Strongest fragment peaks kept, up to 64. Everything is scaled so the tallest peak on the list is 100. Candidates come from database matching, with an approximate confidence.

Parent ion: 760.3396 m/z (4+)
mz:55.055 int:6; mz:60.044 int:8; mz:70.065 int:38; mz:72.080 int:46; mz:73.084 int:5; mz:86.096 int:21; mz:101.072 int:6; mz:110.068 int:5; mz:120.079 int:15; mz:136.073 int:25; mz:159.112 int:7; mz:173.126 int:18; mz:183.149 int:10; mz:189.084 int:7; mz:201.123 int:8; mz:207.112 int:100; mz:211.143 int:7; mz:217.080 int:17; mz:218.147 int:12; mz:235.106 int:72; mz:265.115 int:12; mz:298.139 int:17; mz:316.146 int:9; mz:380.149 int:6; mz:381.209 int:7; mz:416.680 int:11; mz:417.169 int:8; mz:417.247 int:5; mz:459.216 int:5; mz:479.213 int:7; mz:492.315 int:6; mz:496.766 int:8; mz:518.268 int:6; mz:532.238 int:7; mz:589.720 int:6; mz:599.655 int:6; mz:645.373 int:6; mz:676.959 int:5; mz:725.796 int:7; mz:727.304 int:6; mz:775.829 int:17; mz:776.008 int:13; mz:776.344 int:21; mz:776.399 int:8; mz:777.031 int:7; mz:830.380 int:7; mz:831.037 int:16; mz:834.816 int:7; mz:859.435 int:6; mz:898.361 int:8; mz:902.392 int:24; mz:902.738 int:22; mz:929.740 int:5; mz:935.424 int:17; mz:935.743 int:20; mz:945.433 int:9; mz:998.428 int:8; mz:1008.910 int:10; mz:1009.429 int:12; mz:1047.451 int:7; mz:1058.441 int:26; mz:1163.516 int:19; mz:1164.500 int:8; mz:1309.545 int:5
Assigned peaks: nothing assigned
Call: not identified
Measured neutral mass: 3037.329 Da

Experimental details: This one is from Morus alba. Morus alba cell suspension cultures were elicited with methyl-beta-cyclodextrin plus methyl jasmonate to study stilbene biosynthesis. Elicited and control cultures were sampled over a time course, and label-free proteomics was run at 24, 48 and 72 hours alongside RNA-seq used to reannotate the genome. Sample details: material: suspension culture cells; extract: total protein, phenol extraction, tryptic digest. The peptides result from digestion with trypsin. Acquisition details: instrument 6550 iFunnel Q-TOF LC/MS, fragmentation CID.